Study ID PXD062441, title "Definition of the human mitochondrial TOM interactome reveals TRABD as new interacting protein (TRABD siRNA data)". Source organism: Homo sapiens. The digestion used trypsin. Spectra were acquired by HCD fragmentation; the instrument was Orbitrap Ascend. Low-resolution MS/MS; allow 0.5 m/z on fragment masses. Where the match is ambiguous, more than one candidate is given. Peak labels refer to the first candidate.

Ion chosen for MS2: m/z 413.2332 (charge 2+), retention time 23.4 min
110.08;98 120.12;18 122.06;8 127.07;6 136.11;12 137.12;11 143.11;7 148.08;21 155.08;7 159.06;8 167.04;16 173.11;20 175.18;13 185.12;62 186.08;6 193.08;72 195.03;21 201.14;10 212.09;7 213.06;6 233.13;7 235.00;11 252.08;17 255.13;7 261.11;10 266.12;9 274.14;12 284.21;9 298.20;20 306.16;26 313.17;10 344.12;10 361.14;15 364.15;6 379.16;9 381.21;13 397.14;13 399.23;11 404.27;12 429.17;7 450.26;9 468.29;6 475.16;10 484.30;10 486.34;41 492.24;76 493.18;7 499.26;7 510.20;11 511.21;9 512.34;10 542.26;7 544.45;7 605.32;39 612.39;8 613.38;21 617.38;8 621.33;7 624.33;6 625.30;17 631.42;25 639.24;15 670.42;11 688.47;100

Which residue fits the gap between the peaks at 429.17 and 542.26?
It works out to 113.09, which fits leucine or isoleucine (L/I) (residue mass 113.08).

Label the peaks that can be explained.
y1 +R(+10) = 185.12; y2 +V = 284.21; y3 +L = 397.14; y4 +F = 544.45; y5 +S = 631.42; y6 +G = 688.47; b2 +HG = 195.03; b4 +SF = 429.17; b5 +L = 542.26; y2-H2O = 266.12; y6-H2O = 670.42; a2 or y1-H2O = 167.04; y5-H2O or a6 = 613.38; p-H2O 2+ = 404.27; immonium F = 120.12

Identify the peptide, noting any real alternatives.
HGSFLVR(+10)
Confidence in the match: 0.99

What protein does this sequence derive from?
Tyrosine-protein phosphatase non-receptor type 11 (PTPN11, Q06124), residues 132 to 138.

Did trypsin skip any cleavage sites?
Count: 0.